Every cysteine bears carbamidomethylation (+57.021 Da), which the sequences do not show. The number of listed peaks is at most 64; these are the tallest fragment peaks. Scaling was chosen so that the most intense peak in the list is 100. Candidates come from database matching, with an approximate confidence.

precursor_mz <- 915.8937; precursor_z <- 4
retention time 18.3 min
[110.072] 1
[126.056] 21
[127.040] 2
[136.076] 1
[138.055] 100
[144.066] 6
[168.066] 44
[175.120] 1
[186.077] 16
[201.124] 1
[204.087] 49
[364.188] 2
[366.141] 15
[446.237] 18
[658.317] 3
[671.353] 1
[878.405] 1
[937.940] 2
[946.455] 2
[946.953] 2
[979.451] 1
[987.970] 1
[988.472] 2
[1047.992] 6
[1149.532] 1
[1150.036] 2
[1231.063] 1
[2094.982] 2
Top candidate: TVYVHANQTGYPDPSSR with an N-glycan of about 1769 Da, composition not settled
Confidence: highly likely
Ions assigned:
[110.072] 1 imm. H
[126.056] 21 ?
[127.040] 2 ?
[136.076] 1 imm. Y
[138.055] 100 oxonium HexNAc fragment
[144.066] 6 oxonium HexNAc fragment
[168.066] 44 oxonium HexNAc-2H2O
[175.120] 1 y1
[186.077] 16 oxonium HexNAc-H2O
[201.124] 1 b2
[204.087] 49 oxonium HexNAc
[364.188] 2 b3
[366.141] 15 oxonium HexHexNAc
[446.237] 18 y4
[658.317] 3 y6
[671.353] 1 b6
[878.405] 1 y8
[937.940] 2 ?
[946.455] 2 Y0^2+
[946.953] 2 Y0^2+ M+1
[979.451] 1 y9
[987.970] 1 ?
[988.472] 2 ?
[1047.992] 6 Y1^2+
[1149.532] 1 Y2^2+
[1150.036] 2 Y2^2+ M+1
[1231.063] 1 ?
[2094.982] 2 Y1

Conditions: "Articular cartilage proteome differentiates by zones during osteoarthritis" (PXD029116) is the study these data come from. Material from Homo sapiens was analysed. The digesting enzyme was trypsin. These spectra were measured on Q Exactive.